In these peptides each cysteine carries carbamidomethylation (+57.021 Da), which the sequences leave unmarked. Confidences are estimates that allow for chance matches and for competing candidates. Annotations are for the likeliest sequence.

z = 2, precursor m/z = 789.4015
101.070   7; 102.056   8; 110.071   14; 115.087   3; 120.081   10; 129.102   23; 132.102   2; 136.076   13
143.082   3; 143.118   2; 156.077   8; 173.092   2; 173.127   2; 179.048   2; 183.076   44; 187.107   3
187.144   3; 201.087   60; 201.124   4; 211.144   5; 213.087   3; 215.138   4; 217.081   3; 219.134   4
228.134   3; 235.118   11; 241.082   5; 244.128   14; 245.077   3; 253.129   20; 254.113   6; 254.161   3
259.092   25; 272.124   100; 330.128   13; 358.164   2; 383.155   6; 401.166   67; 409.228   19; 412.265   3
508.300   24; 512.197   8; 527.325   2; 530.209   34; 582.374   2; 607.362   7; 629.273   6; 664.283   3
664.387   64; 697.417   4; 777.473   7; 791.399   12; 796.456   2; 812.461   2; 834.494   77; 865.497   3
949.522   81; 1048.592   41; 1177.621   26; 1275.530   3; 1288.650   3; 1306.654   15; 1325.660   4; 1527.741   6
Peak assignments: a1 at 102.056 | H immonium at 110.071 | int. AA-28 at 115.087 | int. AA at 143.082 | y1 at 156.077 | a2 at 173.092 | b2-18 at 183.076 | b2 at 201.087 | int. GLG at 228.134 | y2-18 at 235.118 | int. EE-18 at 241.082 | a3 at 244.128 | y2 at 253.129 | b3-18 at 254.113 | int. RP at 254.161 | int. EE at 259.092 | b3 at 272.124 | int. AEE at 330.128 | b4-18 at 383.155 | b4 at 401.166 | y3 at 409.228 | int. GVVR at 412.265 | y4 at 508.300 | b5-18 at 512.197 | b5 at 530.209 | y5 at 607.362 | b6 at 629.273 | y6 at 664.387 | y7 at 777.473 | y8 at 834.494 | y9 at 949.522 | y10 at 1048.592 | y11 at 1177.621 | y12-18 at 1288.650 | b13 at 1325.660
Top hit: [+42.0106]-SAAEEVDGLGVVRPH
Probability correct: 99%
Formula: C67H108N20O24 | Monoisotopic mass: 1576.7845 Da | Error: +2.5 ppm | Explained intensity: 84% | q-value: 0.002 | Residues the ladder does not order: S1-A2

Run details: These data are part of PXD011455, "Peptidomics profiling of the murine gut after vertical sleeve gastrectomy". Organism of origin: Mus musculus. Sample details: extract: 80% acetonitrile supernatant, HLB solid phase extraction, reduced and alkylated peptides. There was no protease digestion in this experiment. Instrument of acquisition: Q Exactive.